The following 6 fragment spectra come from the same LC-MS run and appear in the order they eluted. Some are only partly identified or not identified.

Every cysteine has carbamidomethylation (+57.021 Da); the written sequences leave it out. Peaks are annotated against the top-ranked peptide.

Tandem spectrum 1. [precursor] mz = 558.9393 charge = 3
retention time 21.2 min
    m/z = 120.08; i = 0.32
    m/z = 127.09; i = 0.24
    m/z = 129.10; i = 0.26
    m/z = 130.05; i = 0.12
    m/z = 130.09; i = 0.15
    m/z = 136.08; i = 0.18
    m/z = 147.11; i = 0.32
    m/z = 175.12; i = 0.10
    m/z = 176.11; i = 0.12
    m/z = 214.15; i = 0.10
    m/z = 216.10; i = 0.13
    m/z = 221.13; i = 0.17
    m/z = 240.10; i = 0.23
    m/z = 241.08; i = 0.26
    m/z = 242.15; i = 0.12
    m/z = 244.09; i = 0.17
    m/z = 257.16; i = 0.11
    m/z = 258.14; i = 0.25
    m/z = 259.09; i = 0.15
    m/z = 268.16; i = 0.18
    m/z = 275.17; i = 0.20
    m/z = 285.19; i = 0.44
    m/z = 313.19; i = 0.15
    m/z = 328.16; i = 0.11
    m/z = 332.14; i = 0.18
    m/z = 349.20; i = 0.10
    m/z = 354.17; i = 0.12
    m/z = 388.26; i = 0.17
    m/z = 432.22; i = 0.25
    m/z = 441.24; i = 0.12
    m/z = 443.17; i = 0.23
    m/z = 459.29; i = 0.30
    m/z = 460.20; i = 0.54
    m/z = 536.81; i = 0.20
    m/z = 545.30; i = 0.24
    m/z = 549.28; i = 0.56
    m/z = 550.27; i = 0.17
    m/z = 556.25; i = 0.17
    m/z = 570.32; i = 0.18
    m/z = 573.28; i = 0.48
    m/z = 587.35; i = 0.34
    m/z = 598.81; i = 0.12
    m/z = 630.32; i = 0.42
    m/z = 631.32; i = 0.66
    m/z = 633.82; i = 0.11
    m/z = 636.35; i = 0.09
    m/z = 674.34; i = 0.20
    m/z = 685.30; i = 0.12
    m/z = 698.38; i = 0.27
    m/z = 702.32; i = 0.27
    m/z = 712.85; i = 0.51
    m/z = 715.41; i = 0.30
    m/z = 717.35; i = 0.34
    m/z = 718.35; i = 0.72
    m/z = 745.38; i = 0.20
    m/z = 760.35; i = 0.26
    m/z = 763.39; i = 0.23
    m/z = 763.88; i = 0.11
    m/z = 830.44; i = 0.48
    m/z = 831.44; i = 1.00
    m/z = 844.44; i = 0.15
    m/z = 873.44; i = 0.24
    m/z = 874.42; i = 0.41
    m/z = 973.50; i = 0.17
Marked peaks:
y_1-H2O	129.10
y_1-NH3	130.09
y_1	147.11
y_2-H2O	257.16
y_2-NH3	258.14
y_2	275.17
int. QAL	313.19
int. QQA	328.16
b_2	332.14
y_3	388.26
int. QQAL	441.24
b_3-NH3	443.17
y_4	459.29
b_3	460.20
b_4-NH3	556.25
y_5-NH3	570.32
b_4	573.28
y_5	587.35
b_5-NH3	685.30
y_6-NH3	698.38
b_5	702.32
y_6	715.41
y_7	844.44
y_8	973.50
Plausible peptides:
#1 CK[Carbamyl]QLEEEQQALQK (prob. 0.60)
#2 [Carbamyl]-CKQLEEEQQALQK (prob. 0.30)
The doubt is over which residue is modified.
Precursor neutral mass: 1673.796 Da

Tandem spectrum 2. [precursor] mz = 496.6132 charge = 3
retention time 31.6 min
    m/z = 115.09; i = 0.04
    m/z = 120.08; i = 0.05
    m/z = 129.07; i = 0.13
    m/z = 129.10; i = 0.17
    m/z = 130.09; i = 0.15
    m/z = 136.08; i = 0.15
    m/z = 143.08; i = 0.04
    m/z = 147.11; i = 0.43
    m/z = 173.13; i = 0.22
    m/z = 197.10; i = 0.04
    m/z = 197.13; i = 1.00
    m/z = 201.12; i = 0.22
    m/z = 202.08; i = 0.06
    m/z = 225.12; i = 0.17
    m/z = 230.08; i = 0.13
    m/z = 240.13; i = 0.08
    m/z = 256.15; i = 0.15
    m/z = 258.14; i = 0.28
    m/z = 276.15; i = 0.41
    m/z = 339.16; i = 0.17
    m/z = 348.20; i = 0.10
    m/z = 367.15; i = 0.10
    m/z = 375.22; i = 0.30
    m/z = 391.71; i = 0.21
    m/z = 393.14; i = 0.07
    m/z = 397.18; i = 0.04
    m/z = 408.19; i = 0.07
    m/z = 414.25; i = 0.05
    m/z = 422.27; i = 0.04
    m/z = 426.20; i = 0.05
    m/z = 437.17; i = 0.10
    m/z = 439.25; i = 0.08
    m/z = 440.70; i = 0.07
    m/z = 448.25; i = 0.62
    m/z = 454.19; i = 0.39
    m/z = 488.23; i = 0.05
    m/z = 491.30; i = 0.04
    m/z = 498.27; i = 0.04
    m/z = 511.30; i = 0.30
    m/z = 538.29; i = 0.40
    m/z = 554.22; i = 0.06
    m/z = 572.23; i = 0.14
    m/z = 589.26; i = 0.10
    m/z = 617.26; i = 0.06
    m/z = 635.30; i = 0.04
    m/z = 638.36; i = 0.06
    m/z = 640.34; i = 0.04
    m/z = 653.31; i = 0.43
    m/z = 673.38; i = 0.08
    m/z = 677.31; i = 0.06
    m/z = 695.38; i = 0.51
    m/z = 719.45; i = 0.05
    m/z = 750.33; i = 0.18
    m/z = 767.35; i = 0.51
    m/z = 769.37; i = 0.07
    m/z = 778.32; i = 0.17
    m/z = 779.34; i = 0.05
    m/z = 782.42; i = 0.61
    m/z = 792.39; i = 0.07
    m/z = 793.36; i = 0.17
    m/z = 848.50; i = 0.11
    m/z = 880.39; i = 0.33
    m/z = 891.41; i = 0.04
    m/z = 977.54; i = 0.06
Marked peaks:
a_2	115.09
b_2	143.08
y_5++	256.15
y_4	414.25
y_5	511.30
y_6	640.34
y_12++	673.38
b_7	719.45
y_7	769.37
b_8	848.50
b_9	977.54
Plausible peptides:
#1 AALRPPLEEPAAPR (prob. 0.65)
#2 anything else (prob. 0.35)
Precursor neutral mass: 1486.818 Da

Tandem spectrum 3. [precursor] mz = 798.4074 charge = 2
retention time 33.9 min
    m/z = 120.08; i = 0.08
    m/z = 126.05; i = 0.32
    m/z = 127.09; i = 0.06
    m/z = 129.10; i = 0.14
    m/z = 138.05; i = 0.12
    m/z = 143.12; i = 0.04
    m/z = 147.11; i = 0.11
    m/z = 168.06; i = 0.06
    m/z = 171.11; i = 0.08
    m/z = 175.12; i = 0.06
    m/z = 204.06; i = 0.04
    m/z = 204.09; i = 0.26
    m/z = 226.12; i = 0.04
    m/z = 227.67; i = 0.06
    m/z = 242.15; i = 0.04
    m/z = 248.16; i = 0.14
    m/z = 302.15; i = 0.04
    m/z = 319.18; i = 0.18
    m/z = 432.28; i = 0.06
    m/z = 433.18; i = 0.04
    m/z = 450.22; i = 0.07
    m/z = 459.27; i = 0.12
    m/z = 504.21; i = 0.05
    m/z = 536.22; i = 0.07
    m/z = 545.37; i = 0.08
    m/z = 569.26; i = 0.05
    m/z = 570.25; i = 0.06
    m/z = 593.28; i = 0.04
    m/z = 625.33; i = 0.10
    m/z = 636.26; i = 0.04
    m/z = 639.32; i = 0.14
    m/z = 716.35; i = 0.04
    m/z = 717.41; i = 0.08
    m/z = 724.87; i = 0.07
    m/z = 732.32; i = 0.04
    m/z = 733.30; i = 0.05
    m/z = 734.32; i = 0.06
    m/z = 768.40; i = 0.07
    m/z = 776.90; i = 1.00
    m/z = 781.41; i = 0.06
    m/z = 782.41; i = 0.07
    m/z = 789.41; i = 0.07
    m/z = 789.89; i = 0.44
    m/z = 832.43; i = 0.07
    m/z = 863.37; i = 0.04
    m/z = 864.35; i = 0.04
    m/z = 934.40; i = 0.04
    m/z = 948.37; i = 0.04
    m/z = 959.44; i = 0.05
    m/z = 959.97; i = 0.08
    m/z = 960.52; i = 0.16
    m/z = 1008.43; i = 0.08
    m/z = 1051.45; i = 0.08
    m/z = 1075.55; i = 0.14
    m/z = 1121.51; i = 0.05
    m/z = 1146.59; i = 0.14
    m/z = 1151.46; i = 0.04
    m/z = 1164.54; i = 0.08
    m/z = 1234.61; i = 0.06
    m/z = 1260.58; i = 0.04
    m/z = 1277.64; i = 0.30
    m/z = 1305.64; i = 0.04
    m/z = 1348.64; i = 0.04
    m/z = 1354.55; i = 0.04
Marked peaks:
F immonium	120.08
y_1-H2O	129.10
y_1	147.11
y_2	248.16
b_2-NH3	302.15
b_2	319.18
y_4	432.28
b_3-NH3	433.18
b_3	450.22
y_5	545.37
b_11++	639.32
b_13-H2O++	716.35
y_7	717.41
y_13++	724.87
precursor-H2O++	789.41
precursor-NH3++	789.89
y_8	832.43
y_9	960.52
b_9	1051.45
y_10	1075.55
y_11	1146.59
b_10	1164.54
b_11-NH3	1260.58
b_11	1277.64
b_12	1348.64
Plausible peptides:
#1 FK[Carbamyl]MADKDGDLIATK (prob. 0.90)
Calculated mass: 1594.8025 Da
Precursor mass error: -1.4 ppm
Share of listed intensity explained: 43%
Precursor neutral mass: 1594.800 Da
Stretches of unproven order: G8-D9

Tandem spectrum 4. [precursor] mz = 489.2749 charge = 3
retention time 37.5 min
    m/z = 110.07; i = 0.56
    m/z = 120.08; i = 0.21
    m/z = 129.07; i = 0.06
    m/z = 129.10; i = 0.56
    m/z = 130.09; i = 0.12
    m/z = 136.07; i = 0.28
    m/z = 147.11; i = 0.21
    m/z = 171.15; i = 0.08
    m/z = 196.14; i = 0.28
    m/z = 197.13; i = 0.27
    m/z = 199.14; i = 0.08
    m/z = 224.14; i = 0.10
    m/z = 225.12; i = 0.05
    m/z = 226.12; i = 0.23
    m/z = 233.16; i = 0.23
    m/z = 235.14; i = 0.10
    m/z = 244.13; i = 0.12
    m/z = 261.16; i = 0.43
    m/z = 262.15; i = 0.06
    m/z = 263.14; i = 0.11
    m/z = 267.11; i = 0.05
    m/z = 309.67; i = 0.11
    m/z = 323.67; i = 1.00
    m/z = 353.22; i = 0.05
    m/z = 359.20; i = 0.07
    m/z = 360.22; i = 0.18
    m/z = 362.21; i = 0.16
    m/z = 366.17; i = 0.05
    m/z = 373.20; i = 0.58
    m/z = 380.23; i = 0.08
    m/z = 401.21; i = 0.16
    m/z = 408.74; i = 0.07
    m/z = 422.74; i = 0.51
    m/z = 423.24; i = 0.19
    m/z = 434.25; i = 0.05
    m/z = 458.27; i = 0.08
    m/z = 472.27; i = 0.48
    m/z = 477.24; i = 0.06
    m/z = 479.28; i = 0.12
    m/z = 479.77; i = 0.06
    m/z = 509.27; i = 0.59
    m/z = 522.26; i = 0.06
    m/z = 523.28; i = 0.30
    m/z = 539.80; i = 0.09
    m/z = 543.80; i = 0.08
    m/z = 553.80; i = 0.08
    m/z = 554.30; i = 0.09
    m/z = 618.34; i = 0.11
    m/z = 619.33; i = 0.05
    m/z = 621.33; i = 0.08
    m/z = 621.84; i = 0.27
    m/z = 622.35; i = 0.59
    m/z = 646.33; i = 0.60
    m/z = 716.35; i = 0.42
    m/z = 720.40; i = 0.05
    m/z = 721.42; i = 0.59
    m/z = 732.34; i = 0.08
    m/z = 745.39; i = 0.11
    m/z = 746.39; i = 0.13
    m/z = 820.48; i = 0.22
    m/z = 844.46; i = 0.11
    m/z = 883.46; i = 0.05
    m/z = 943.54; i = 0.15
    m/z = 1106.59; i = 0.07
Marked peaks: none
Plausible peptides: unidentified
Precursor neutral mass: 1464.803 Da

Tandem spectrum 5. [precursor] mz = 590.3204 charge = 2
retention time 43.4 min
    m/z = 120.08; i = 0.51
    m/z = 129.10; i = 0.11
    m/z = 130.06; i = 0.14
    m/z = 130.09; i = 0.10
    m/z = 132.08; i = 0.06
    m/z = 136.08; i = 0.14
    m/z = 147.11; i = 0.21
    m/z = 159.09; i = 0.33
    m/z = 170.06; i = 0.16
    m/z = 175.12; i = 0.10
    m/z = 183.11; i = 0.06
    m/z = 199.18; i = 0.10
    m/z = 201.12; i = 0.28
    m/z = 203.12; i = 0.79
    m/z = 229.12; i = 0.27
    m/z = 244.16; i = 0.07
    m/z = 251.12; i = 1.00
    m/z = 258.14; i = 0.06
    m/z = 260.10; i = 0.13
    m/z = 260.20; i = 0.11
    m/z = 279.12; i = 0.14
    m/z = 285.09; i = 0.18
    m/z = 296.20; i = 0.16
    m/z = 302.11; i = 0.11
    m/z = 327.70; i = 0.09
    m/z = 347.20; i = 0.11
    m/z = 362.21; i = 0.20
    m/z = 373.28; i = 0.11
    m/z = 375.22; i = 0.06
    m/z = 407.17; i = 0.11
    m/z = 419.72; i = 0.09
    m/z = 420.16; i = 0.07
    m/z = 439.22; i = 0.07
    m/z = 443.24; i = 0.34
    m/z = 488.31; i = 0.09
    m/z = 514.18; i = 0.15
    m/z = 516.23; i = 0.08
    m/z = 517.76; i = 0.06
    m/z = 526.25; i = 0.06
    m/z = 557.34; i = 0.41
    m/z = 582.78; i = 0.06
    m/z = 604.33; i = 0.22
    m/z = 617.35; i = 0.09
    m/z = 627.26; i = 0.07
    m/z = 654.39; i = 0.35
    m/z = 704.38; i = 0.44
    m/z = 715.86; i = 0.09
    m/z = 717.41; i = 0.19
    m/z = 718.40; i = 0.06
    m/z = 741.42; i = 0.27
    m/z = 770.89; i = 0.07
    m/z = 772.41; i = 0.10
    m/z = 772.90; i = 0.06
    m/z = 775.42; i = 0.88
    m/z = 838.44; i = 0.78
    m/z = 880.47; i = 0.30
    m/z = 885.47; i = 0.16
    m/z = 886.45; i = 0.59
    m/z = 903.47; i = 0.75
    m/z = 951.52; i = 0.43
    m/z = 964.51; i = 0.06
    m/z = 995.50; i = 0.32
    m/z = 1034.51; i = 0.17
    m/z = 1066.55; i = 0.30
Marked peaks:
y_1	175.12
a_2	201.12
b_2	229.12
y_6++	327.70
y_3	347.20
y_7-H2O++	362.21
y_8++	419.72
b_4	439.22
b_5	526.25
y_5	557.34
y_6	654.39
y_7	741.42
y_8	838.44
y_9	951.52
y_10	1066.55
Plausible peptides:
#1 LDID[Dehydrated]SPPITAR (prob. 0.90)
Calculated mass: 1178.6295 Da
Precursor mass error: -2.8 ppm
Share of listed intensity explained: 27%
Precursor neutral mass: 1178.626 Da
Stretches of unproven order: P7-I8, T9-A10

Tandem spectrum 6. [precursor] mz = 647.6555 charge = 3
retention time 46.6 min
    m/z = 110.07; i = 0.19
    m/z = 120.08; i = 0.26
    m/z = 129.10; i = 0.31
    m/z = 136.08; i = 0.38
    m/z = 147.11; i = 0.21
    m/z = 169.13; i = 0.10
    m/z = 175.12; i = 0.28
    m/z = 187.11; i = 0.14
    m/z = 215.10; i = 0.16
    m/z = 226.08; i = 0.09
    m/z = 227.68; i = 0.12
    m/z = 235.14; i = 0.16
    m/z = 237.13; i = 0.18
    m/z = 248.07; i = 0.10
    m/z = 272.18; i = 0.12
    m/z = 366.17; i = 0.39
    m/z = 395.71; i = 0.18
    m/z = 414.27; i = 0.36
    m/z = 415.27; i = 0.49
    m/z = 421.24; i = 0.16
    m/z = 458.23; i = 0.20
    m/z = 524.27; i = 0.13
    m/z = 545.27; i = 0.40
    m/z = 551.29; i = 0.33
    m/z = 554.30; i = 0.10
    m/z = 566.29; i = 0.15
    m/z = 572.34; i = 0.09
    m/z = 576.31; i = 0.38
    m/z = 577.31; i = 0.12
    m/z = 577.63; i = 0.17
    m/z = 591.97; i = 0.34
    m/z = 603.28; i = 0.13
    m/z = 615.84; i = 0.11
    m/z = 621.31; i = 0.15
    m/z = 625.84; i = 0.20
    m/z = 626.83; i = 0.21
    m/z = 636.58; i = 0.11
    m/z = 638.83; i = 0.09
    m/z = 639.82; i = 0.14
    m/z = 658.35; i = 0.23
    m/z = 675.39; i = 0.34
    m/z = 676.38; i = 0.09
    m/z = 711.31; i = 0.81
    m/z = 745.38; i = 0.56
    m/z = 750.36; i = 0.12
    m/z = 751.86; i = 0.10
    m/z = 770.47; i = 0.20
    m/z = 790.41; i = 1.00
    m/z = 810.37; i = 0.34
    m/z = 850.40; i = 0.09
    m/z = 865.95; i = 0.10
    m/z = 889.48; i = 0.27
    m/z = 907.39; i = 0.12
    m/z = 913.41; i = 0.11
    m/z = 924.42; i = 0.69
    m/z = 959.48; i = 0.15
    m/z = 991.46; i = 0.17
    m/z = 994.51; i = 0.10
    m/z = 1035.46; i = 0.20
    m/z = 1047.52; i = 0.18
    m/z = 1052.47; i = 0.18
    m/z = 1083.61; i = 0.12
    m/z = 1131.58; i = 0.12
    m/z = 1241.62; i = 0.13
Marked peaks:
H immonium	110.07
F immonium	120.08
y_1-H2O	129.10
y_1	147.11
int. VD-CO	187.11
int. VD	215.10
b_2	237.13
b_3	366.17
b_7++	395.71
y_4	551.29
b_10++	566.29
b_5	576.31
b_6	675.39
y_5	711.31
b_7	790.41
y_6	810.37
b_8	889.48
y_7-NH3	907.39
y_7	924.42
y_8-NH3	1035.46
y_8	1052.47
b_10	1131.58
Plausible peptides:
#1 VHEPLVDVQNVCFQEK (prob. 0.99)
Calculated mass: 1939.9462 Da
Precursor mass error: -0.8 ppm
Share of listed intensity explained: 48%
Precursor neutral mass: 1939.945 Da
Peptide ends: one end was not made by the enzyme
Stretches of unproven order: V1-H2, P4-L5, F13-E15

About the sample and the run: Species sampled: Homo sapiens. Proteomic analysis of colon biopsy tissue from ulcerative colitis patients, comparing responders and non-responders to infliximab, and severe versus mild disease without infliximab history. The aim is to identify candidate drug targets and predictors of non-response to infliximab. The sample: material: colon biopsy tissue; clinical group: severe ulcerative colitis; treatment: none (no infliximab history). Digestion: trypsin. The fragmentation method was HCD, and the measurements were made on Orbitrap Exploris 480.